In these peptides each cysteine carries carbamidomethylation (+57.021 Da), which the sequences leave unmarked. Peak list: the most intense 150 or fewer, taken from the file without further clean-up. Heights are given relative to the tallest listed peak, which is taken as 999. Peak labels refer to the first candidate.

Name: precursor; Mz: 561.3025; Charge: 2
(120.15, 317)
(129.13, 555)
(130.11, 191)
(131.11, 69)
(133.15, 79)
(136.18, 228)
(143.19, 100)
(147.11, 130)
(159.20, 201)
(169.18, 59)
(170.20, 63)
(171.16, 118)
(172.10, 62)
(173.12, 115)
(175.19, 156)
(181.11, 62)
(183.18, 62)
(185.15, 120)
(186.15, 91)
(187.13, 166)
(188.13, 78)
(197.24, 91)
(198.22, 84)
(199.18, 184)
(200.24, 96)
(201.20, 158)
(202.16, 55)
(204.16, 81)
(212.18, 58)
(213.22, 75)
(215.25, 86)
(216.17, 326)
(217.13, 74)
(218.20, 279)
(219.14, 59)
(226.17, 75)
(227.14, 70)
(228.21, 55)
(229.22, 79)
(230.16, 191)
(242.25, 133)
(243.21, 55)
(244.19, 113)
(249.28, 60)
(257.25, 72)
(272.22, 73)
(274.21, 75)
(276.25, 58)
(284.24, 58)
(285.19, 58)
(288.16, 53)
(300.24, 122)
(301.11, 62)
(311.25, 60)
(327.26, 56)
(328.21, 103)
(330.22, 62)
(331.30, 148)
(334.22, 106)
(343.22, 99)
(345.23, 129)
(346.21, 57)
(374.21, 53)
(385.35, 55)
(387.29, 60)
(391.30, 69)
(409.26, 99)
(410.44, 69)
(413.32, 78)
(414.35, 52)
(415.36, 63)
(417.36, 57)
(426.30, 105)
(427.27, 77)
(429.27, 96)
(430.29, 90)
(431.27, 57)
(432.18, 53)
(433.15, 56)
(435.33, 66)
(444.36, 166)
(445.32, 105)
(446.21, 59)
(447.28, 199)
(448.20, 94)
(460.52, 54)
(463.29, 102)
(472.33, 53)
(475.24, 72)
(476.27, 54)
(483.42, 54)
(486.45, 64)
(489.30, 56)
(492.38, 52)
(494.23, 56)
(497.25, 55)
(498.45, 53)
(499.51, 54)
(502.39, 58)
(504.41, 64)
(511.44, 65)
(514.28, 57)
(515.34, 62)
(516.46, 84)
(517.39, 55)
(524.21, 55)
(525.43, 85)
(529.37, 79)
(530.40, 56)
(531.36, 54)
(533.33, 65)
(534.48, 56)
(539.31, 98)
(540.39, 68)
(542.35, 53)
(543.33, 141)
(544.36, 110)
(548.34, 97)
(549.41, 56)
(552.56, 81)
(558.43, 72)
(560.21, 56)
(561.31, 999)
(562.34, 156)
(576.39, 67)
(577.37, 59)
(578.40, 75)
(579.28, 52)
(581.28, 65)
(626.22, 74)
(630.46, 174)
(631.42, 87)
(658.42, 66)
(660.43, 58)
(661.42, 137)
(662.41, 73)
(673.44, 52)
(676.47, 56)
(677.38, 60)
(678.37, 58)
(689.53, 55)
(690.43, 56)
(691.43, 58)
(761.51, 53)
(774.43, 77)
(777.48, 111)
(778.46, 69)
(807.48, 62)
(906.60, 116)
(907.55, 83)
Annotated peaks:
m/z 216.17: b2
m/z 120.15: imm(F)
m/z 218.20: y2
m/z 159.20: imm(W)
m/z 199.18: b2-17
m/z 630.46: y5
m/z 444.36: y4
m/z 331.30: y3
m/z 345.23: b3
m/z 906.60: y7
m/z 777.48: y6
m/z 328.21: b3-17
m/z 631.42: y5 M+1
m/z 907.55: y7 M+1
m/z 552.56: p-18^2+
m/z 774.43: b6-17
m/z 475.24: b4-17
m/z 778.46: y6 M+1
Putative IDs:
#1 TNEFWLLKA [99%]
Precursor mass error: -1.1 ppm
Matched intensity: 19%
Backbone bonds with an ion: 6 of 8
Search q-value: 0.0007
Source protein: Heme-binding protein 2 (A0A913XZT3)
Position in protein: 202-210
Precursor neutral mass: 1120.590 Da
Order not fixed by the main ion series: T1-N2, K8-A9

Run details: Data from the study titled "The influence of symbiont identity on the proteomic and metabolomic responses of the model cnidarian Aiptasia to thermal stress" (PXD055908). Sample origin: Exaiptasia diaphana. Conditions of this sample: material: host tissue fraction (symbionts removed). Digestion of the proteins employed trypsin. The instrument in this experiment was Orbitrap Fusion Lumos; ions were fragmented by HCD. MS2 resolution: low (0.5 m/z tolerance).